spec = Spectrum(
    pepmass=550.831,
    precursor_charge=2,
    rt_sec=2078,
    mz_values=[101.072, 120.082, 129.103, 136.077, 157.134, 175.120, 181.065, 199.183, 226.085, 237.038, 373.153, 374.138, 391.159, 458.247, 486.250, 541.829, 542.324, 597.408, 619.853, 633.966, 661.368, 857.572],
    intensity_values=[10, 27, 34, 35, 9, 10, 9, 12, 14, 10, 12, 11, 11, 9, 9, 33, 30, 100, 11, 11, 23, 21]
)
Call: QDFLPLIVR (very likely, 95%)
Modified residues: none
Molecular formula: C52H85N13O13
Monoisotopic mass: 1099.6390 Da
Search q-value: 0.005
Source protein: ATP synthase subunit delta (atpH, A0A8S0W6C7)
Position in protein: 87-95
Order not shown by the fragments: Q1-D2, P5-V8
Annotated peaks:
  597.408 y5
  541.829 parent-H2O++
  542.324 parent-NH3++
  120.082 imm F
  857.572 y7
  226.085 b2-H2O
  373.153 b3-H2O
  374.138 b3-NH3
  391.159 b3
  175.120 y1
  101.072 a1

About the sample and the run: Derived from Acididesulfobacillus acetoxydans. Conditions of this sample: strain: DSM 29876; material: cells; medium: anoxic basal medium with glycerol and yeast extract; time: mid-exponential phase; treatment: nitrate as electron acceptor (20 mM nitrate). The protein sample was treated with trypsin for digestion. The instrument in this experiment was Orbitrap Exploris 480; ions were fragmented by HCD.